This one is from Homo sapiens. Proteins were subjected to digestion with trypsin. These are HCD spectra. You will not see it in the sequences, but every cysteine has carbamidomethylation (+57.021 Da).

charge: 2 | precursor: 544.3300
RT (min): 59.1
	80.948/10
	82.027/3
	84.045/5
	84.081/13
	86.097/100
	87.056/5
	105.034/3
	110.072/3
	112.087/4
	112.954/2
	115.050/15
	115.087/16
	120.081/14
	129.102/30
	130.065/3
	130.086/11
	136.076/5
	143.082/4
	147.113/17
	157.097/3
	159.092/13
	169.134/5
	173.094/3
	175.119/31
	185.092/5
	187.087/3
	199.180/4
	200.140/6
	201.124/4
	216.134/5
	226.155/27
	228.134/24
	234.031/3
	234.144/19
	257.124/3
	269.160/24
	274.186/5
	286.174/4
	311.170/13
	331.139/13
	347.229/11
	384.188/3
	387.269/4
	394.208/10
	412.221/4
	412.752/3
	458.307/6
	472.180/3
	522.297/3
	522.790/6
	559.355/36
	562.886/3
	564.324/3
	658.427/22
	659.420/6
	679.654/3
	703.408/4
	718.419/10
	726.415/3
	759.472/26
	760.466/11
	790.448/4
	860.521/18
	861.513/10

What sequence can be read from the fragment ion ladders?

The precursor has m/z 544.3300 and charge 2+, which gives a neutral mass of 1086.645 Da.

y series, read from the C-terminus, beginning at water plus a proton (19.018):
y1 175.119: +156.101 = R
y2 274.186: +99.067 = V
y3 387.269: +113.083 = L/I
y4 458.307: +71.038 = A
y5 559.355: +101.048 = T
y6 658.427: +99.072 = V
y7 759.472: +101.045 = T
y8 860.521: +101.049 = T
Intact peptide (MH+) less the final y ion: 227.13 = possibly A + R, or L/I + N, or Q + V (order not shown)

b series, reading in from the N-terminus, initial value a proton (1.007):
b 115.050: +114.043 = maybe N, or G + G
b 228.134: +113.084 = L/I

So far the sequence reads [gap 114.043]LTTVTALVR, with masses in place of the unread parts. Leu and Ile weigh the same, so both are written L.

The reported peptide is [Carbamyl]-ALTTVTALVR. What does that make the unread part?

114.043 Da is [Carbamyl]-A, whose residues add up to 114.043.
The peptide's calculated mass is 1086.640 Da.

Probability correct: 99%
Ion assignments:
imm(L/I)	86.097
a(1)	87.056
imm(R-NH3)	112.087
b(1)	115.050
int TA	173.094
y(1)	175.119
a(2)	200.140
int TV	201.124
b(2)	228.134
y(2)	274.186
int TAL	286.174
b(3)-H2O	311.170
y(3)	387.269
b(4)-H2O	412.221
y(4)	458.307
y(5)	559.355
y(6)	658.427
y(7)	759.472
y(8)	860.521